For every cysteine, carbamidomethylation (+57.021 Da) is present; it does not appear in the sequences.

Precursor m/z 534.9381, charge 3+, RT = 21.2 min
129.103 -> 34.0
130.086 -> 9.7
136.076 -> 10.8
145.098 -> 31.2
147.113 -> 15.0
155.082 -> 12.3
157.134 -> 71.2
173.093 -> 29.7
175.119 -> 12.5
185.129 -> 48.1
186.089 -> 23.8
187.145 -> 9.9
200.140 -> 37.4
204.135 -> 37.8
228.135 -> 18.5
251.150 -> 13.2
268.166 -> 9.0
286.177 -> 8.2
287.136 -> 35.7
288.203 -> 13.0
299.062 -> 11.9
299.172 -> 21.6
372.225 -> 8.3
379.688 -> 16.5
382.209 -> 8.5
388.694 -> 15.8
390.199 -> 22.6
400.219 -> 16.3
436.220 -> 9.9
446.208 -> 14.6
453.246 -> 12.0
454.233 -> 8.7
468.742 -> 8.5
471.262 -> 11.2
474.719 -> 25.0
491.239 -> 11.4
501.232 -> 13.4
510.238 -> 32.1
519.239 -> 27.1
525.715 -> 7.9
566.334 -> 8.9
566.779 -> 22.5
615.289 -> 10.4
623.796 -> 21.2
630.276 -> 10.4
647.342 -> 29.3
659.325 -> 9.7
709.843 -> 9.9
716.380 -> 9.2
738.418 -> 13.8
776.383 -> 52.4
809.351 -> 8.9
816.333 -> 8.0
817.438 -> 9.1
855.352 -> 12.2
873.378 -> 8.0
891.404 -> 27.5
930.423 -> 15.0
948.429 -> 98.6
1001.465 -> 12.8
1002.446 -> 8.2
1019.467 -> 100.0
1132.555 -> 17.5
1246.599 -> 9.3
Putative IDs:
#1 LATANLAGN(+0.98)EKEGEGK	very high
Monoisotopic mass: 1601.7897 Da
Mass error: +1.7 ppm
Explained intensity: 84%
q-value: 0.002
Observed mass: 1601.792 Da
Order taken from the database: L1-A2, G13-E14
Peak assignments:
129.103	y1-H2O
130.086	y1-NH3
145.098	AT-CO internal
147.113	y1
155.082	AT-H2O internal
157.134	a2
173.093	AT internal
185.129	b2
186.089	AN internal
200.140	NL-CO internal
204.135	y2
228.135	NL internal
268.166	b3-H2O
286.177	b3
287.136	TAN internal
299.172	ANL internal
379.688	y7-H2O++
388.694	y7++
390.199	y4
400.219	TANL internal
446.208	y8++
453.246	b5-H2O
454.233	b5-NH3
471.262	b5
474.719	y9++
501.232	y5-H2O
510.238	y10++
519.239	y5
566.334	b6-H2O
566.779	y11++
615.289	y12-NH3++
623.796	y12++
647.342	y6
659.325	y13++
709.843	y14++
776.383	y7
891.404	y8
930.423	y9-H2O
948.429	y9
1001.465	y10-H2O
1002.446	y10-NH3
1019.467	y10
1132.555	y11
1246.599	y12

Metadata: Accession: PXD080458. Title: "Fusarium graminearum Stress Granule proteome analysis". Species sampled: Fusarium graminearum. The study characterises heat shock-induced stress granule-like structures in the wheat pathogen Fusarium graminearum, using purification followed by RNA-seq and proteomics. Proteins in the stress granule-enriched fraction were compared with whole-cell lysate under heat shock to find putative stress granule components, such as the mRNA export factor FgYra1. Recorded for this sample: extract: stress granule-enriched fraction. Proteolytic enzyme: trypsin. Instrument for these spectra: Q Exactive.